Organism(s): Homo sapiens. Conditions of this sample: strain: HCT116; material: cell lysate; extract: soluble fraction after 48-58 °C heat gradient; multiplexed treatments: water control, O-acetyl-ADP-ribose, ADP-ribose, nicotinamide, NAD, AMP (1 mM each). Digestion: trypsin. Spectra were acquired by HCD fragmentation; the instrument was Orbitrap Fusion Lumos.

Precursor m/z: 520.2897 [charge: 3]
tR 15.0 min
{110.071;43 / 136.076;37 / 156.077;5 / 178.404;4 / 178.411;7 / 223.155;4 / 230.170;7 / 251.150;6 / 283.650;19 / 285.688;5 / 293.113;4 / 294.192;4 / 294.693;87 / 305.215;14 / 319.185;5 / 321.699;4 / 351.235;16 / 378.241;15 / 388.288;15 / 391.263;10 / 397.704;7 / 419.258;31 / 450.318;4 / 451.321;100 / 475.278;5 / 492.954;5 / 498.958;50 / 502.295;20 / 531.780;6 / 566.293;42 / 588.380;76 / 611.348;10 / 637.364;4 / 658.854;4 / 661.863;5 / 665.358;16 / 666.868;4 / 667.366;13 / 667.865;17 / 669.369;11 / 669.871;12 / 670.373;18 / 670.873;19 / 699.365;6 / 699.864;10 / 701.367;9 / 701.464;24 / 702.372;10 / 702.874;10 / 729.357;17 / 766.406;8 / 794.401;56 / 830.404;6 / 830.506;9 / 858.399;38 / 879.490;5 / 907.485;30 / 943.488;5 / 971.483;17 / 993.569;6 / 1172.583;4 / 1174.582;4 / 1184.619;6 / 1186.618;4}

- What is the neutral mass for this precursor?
  1557.847 Da, the result of (m/z minus 1.00728) times 3.

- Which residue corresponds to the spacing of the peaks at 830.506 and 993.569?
  The residue matching the gap of 163.063 is tyrosine (Y), residue mass 163.063.

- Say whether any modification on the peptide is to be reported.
  Yes, it has a TMTpro tag on the N-terminus, oxidation on M2 and a TMTpro tag on K7.

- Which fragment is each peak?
  451.321 is y1 +K(+304.21) | 588.380 is y2 +H | 294.693 is y2^2 | 701.464 is y3 +L | 351.235 is y3^2 | 830.506 is y4 +E | 993.569 is y5 +Y | 419.258 is b1 +(+304.21)-N | 566.293 is b2 +M(+15.99) | 729.357 is b3 +Y | 858.399 is b4 +E | 971.483 is b5 +L | 502.295 is b2-CH4SO | 665.358 is b3-CH4SO | 794.401 is b4-CH4SO | 907.485 is b5-CH4SO | 391.263 is a1 | 701.367 is a3 | 830.404 is a4 | 943.488 is a5 | 498.958 is parent-CH4SO^3 | 223.155 is LH-CO internal | 251.150 is LH internal | 293.113 is YE internal | 110.071 is imm(H) | 136.076 is imm(Y) | 305.215 is cleaved tag

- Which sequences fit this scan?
  (+304.21)-NM(+15.99)YELHK(+304.21)
Assignment confidence: 0.99

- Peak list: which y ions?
  y1, y2, y3, y4 and y5.

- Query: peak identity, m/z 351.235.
  The ion observed at m/z 351.235 is y3^2. It represents the last 3 residues (LHK), charge 2+.

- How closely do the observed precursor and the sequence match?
  theoretical_mz=520.2896; error=+0.1 ppm.

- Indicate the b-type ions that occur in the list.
  b1, b2, b3, b4 and b5.